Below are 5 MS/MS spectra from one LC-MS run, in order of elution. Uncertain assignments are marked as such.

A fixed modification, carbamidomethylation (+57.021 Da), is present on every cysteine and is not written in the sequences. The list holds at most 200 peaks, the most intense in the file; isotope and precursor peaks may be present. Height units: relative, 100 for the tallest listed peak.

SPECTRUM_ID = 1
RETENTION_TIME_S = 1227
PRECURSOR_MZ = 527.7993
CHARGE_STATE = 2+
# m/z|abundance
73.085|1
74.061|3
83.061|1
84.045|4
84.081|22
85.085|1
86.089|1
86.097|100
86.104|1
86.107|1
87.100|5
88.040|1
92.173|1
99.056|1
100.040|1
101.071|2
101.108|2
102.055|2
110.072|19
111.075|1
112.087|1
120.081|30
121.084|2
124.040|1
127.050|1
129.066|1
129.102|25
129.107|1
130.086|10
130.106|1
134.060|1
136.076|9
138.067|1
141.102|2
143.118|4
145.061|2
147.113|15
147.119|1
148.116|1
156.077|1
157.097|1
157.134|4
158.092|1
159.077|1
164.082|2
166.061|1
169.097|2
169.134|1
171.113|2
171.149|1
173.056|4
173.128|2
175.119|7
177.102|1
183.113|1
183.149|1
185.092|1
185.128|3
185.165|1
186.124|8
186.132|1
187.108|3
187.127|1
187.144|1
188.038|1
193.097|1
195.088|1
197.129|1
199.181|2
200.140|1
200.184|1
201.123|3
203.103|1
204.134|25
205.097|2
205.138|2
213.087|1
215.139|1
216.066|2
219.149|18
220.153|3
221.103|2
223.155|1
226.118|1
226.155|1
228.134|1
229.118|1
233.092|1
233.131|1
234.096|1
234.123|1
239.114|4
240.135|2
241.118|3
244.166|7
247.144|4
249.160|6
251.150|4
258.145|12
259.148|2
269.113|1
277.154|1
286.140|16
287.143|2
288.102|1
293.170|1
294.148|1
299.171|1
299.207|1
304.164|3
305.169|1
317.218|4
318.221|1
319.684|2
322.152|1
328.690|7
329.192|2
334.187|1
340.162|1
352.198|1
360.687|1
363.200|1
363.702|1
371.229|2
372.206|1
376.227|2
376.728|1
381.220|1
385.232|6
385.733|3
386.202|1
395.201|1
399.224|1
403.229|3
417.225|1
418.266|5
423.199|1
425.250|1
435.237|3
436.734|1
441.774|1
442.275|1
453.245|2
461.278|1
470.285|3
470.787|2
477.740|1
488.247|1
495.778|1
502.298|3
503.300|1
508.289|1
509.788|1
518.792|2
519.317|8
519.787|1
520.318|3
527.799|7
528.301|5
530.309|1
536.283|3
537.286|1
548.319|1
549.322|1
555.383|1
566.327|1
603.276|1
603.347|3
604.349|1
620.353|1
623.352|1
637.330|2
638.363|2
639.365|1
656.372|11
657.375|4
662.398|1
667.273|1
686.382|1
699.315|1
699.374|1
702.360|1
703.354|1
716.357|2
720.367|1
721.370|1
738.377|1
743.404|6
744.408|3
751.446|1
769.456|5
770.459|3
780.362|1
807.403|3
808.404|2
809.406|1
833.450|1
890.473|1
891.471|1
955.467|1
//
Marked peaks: nothing assigned
Interpretation: unknown
Several fragments fit a peptide of similar m/z: VFGM(ox)TVVER, 2+, precursor 527.27. Ions: 175.119 -> y1; 247.144 -> b2; 304.164 -> b3; 403.229 -> y3; 502.298 -> y4; 603.347 -> y5; 807.403 -> y7

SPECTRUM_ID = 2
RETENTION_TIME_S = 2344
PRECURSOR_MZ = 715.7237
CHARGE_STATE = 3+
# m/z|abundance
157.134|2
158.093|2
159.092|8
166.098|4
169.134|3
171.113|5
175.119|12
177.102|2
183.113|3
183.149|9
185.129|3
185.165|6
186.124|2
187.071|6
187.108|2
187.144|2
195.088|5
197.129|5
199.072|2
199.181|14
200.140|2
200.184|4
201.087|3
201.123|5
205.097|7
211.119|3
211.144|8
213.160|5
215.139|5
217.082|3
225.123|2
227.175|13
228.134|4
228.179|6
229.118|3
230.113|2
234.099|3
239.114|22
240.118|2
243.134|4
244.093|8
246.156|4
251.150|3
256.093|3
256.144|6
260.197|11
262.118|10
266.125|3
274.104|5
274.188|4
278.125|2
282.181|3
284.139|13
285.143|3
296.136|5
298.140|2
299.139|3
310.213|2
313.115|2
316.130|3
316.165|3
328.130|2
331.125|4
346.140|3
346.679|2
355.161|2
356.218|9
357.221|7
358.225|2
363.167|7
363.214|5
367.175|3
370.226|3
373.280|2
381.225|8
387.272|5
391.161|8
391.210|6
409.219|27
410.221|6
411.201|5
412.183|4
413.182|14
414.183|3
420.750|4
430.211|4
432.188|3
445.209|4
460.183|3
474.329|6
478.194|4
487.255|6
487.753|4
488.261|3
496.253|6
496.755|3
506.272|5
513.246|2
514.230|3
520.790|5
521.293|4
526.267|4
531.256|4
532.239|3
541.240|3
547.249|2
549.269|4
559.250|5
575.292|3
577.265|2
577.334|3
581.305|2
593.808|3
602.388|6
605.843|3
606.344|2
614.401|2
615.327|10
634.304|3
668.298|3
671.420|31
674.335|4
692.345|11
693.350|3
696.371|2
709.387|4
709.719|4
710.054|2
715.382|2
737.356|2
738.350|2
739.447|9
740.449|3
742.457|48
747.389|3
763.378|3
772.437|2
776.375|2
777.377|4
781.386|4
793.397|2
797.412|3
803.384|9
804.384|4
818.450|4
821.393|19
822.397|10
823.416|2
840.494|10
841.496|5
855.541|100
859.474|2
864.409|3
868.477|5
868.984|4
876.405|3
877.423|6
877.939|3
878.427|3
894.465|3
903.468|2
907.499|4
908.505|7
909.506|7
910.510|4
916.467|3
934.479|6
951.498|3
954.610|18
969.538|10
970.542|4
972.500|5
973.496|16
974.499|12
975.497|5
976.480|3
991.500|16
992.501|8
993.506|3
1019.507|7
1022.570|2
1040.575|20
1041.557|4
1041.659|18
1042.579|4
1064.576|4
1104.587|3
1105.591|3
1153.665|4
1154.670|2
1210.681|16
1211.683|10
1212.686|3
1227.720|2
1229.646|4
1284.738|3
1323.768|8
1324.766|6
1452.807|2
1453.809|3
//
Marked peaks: nothing assigned
Interpretation: not identified
Several fragments fit a peptide of similar m/z: FGGESVLAGNIIVR, 2+, precursor 716.40. Ions: 175.119 -> y1; 205.097 -> b2; 262.118 -> b3; 274.188 -> y2; 387.272 -> y3; 391.161 -> b4; 478.194 -> b5; 577.265 -> b6; 614.401 -> y5; 671.420 -> y6; 742.457 -> y7; 855.541 -> y8; 954.610 -> y9

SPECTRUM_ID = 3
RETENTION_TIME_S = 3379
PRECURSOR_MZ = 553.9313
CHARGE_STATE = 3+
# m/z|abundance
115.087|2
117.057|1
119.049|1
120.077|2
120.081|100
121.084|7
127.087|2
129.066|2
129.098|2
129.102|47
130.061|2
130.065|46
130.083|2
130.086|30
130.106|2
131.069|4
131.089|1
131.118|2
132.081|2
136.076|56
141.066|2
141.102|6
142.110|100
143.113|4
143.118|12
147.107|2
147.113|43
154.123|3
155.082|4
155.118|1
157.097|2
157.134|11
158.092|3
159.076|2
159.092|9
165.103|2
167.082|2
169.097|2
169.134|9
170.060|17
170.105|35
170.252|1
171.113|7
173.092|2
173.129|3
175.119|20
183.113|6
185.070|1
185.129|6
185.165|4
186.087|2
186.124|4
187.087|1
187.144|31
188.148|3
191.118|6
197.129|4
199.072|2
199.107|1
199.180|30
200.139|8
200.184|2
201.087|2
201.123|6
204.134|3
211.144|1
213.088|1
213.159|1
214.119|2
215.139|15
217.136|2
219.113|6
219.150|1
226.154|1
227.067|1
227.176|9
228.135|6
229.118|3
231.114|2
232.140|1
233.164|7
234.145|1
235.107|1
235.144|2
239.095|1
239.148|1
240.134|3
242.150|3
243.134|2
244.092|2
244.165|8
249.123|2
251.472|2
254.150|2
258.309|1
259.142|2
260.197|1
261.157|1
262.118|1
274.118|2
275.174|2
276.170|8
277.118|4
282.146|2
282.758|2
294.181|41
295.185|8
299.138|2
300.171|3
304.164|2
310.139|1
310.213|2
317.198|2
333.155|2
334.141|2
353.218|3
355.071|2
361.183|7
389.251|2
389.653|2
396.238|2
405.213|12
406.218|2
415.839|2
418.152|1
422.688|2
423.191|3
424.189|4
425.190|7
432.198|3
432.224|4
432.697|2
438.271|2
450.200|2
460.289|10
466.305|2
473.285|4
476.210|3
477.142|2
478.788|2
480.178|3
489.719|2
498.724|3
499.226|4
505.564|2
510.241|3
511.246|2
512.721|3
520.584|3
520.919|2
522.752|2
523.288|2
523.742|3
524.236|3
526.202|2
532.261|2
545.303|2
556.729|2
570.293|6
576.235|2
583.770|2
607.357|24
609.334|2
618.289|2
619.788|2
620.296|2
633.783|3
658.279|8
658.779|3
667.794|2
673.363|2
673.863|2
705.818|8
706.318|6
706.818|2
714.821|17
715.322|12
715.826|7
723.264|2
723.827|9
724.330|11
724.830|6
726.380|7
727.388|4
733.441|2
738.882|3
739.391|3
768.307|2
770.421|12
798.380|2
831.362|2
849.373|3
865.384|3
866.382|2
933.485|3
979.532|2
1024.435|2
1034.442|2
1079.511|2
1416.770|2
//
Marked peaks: nothing assigned
Interpretation: no peptide assigned

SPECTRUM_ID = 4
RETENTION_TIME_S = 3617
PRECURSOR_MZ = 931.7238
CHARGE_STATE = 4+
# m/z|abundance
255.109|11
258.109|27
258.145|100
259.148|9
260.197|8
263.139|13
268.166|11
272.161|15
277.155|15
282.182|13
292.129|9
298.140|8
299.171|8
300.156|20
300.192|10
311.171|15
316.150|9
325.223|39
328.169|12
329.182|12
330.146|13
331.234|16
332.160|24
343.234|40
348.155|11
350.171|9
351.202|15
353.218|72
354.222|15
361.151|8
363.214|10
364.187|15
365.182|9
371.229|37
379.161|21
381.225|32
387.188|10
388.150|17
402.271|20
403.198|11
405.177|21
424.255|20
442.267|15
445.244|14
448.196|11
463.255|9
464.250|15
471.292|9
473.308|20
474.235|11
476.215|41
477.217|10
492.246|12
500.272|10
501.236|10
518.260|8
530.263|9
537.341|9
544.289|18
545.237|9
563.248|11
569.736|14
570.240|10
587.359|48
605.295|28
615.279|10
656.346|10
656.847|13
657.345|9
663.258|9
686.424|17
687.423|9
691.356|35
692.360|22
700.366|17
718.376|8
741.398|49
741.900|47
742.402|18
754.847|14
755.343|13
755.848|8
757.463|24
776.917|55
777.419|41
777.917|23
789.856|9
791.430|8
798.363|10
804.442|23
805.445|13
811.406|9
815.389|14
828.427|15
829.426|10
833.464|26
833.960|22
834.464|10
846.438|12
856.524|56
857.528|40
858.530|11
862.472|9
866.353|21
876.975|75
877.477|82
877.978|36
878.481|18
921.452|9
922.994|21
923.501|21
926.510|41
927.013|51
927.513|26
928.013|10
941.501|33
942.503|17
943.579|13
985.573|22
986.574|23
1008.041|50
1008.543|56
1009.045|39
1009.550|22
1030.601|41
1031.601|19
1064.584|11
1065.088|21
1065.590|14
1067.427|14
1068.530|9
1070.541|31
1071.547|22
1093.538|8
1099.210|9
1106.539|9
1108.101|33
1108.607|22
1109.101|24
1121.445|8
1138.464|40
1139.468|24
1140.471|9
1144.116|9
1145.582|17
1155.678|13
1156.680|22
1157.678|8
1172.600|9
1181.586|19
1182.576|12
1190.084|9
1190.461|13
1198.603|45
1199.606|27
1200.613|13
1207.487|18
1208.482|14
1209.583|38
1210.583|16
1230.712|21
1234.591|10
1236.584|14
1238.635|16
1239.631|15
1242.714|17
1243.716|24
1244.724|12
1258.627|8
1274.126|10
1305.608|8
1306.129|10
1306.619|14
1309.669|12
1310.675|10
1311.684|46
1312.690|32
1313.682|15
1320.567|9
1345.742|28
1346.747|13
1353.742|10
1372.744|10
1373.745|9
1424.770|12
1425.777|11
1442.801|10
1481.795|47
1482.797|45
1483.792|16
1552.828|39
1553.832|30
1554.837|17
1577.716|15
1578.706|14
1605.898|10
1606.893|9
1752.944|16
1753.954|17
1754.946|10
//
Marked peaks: nothing assigned
Interpretation: none found
Several fragments fit a peptide of similar m/z: ASYGIGLQMGQQLAQSGLEGLNVAAIAK, 3+, precursor 930.16. Ions: 331.234 -> y3; 379.161 -> b4; 402.271 -> y4; 473.308 -> y5; 492.246 -> b5; 686.424 -> y7; 856.524 -> y9; 921.452 -> b9; 985.573 -> y10; 1155.678 -> y12; 1234.591 -> b12; 1242.714 -> y13

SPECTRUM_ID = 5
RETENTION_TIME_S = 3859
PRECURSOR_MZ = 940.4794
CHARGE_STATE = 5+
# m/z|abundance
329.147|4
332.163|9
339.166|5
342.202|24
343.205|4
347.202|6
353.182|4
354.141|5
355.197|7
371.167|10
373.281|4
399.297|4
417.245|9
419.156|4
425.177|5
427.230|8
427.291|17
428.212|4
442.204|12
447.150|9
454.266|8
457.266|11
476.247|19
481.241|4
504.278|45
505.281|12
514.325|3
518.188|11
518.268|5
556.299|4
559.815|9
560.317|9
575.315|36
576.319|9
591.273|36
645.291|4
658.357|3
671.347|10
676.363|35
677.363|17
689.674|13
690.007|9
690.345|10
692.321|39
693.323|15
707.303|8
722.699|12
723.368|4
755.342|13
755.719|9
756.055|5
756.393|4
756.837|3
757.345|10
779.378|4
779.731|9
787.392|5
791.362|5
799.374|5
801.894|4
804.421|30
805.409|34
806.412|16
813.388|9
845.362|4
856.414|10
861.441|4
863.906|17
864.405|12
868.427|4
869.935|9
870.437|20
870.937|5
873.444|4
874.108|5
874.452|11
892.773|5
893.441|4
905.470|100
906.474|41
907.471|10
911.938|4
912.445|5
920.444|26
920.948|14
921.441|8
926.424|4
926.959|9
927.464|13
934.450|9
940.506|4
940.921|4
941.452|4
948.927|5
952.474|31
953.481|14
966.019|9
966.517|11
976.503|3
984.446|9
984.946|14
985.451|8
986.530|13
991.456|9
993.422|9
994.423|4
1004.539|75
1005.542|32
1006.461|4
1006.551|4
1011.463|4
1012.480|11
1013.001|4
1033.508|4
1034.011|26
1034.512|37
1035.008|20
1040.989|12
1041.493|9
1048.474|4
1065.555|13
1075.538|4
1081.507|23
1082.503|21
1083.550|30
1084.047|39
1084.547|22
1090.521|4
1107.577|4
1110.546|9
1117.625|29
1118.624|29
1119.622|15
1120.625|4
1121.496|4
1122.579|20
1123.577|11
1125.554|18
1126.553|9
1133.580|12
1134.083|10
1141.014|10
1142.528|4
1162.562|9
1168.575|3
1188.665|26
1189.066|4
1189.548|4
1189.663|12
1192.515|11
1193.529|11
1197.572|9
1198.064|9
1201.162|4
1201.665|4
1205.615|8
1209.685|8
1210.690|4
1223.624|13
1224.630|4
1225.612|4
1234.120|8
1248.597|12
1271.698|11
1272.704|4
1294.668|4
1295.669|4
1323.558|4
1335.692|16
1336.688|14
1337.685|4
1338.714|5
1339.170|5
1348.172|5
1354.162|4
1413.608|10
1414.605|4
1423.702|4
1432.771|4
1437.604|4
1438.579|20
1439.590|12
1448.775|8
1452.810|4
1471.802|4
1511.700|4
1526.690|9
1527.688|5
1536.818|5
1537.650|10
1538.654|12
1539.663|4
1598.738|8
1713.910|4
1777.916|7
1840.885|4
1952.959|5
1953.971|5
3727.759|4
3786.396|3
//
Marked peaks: nothing assigned
Interpretation: unknown

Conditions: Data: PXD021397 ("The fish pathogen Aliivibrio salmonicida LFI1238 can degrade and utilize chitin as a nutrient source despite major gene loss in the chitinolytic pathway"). The specimen is from Aliivibrio salmonicida LFI1238. Conditions of this sample: strain: LFI1238; medium: minimal medium with 1% beta-chitin as sole carbon source; time: mid-exponential phase. For digestion, trypsin was used. Fragmentation by HCD; spectra measured on Q Exactive.